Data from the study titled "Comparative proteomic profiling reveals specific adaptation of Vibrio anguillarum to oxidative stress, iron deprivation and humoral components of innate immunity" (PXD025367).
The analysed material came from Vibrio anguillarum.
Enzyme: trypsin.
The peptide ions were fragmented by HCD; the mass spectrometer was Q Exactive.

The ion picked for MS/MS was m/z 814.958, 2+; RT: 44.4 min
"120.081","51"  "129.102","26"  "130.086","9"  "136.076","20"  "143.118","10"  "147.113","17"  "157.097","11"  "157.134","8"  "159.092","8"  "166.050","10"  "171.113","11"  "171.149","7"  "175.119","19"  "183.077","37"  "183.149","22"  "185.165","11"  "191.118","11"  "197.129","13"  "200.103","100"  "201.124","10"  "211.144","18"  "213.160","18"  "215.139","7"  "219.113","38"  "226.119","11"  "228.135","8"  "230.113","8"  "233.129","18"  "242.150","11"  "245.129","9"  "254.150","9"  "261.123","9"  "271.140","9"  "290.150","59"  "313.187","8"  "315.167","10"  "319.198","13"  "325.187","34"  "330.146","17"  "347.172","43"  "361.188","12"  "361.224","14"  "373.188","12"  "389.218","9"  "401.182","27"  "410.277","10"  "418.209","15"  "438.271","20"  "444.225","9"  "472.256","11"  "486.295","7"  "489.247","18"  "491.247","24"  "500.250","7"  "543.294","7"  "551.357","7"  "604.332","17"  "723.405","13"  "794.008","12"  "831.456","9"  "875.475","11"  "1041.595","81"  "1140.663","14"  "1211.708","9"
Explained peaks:
y(1)	147.113
y(3)	319.198
y(5)	491.247
y(6)	604.332
y(8)	831.456
y(10)	1041.595
y(11)	1140.663
y(12)	1211.708
b(2)	200.103
b(3)	347.172
b(4)	418.209
b(5)	489.247
y(1)-H2O	129.102
y(1)-NH3	130.086
b(2)-NH3	183.077
b(3)-NH3	330.146
b(4)-NH3	401.182
int. AV-CO	143.118
int. AV	171.113
int. PL-CO	183.149
int. FA-CO	191.118
int. VP	197.129
int. PL	211.144
int. FA	219.113
int. LN	228.135
int. AAV	242.150
int. FAA	290.150
int. PLN	325.187
int. FAAV	389.218
int. PLNL	438.271
int. PLNLL	551.357
immonium F	120.081
Top hit: AQFAAVPLNLLGDATK (prob. 99%)
Modified residues: none; Elemental formula: C74H121N19O22; Calculated monoisotopic mass: 1627.8934 Da; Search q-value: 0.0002; Protein: Phosphoserine aminotransferase (serC, A0AAW4AWH7); Taxon: Vibrio anguillarum; Measured neutral mass: 1627.901 Da